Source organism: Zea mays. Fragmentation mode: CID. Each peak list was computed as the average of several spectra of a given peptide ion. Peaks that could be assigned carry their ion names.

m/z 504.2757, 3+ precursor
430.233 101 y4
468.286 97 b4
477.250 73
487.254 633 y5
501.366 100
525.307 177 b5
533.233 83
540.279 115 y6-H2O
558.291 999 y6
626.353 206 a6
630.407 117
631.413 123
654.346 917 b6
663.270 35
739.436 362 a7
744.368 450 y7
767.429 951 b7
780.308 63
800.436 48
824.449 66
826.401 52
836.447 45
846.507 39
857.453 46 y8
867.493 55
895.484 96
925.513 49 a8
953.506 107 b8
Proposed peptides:
#1 RIPTGELWAGSPAR: 99%
Modifications: none
Elemental formula: C67H107N21O19
Calculated mass: 1509.8052 Da
Intensity explained: 84%
Bonds covered: 7 of 13
Order not fixed by the main ion series: R1-T4, S11-R14